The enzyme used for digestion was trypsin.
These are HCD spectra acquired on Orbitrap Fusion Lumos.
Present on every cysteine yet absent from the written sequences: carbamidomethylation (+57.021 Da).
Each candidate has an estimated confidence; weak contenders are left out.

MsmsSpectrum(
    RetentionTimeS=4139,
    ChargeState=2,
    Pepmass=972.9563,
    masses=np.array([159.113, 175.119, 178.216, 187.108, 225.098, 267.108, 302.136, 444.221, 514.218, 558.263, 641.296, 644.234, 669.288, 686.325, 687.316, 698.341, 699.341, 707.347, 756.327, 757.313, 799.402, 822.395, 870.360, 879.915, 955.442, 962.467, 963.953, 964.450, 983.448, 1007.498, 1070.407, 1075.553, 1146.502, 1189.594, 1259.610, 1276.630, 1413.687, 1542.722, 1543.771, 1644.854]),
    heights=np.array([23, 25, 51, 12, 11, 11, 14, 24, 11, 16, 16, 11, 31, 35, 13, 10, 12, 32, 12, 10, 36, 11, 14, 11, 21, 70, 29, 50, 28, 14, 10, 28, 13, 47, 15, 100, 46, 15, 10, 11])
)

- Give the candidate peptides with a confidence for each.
  SVDTEHSNIYLQNGPDR (99%)

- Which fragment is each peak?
  159.11 a2, 175.12 y1, 187.11 b2, 225.10 HS internal, 267.11 EH internal, 302.14 b3, 444.22 y4, 514.22 b5-H2O, 558.26 y5, 669.29 b6, 686.33 y6, 698.34 y12-H2O 2+, 707.35 y12 2+, 756.33 b7, 799.40 y7, 822.40 y14 2+, 870.36 b8, 879.92 y15 2+, 962.47 y8, 963.95 parent-H2O 2+, 964.45 parent-NH3 2+, 983.45 b9, 1075.55 y9, 1146.50 b10, 1189.59 y10, 1259.61 b11, 1276.63 y11, 1413.69 y12, 1542.72 y13